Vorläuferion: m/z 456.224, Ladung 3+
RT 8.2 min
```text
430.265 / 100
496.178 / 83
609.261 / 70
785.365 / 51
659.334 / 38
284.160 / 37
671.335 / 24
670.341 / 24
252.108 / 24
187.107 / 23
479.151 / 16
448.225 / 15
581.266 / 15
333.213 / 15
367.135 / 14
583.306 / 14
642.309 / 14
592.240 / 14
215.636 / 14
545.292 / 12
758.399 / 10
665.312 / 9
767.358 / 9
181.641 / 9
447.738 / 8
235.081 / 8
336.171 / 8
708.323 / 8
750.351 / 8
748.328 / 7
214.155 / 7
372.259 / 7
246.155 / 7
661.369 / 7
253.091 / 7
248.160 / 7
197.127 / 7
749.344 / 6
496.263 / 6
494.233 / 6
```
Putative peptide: NHDEIVNDPK[+58.0055]K (toss-up); or NHDEIVNDPKK[+58.0055] (long shot)
The site of the modification is ambiguous.
Observed mass: 1365.650 Da
Fragment ions (top candidate): y3++ 215.64; b2-NH3 235.08; b2 252.11; int(HD) 253.09; int(PK[+58.0055]) 284.16; y2 333.21; b3 367.14; y3 430.27; b4-NH3 479.15; b4 496.18; y4 545.29; a5 581.27; b5-NH3 592.24; b5 609.26; y5-NH3 642.31; y5 659.33; b6 708.32; y6 758.40

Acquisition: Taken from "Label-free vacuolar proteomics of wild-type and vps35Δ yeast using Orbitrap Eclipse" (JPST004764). Sample origin: Saccharomyces cerevisiae. Sample details: strain: BY4741; material: isolated vacuoles; genotype: vps35 deletion; time: stationary phase. Digestion enzyme: trypsin. The instrument was Orbitrap Eclipse, and the fragmentation method was HCD.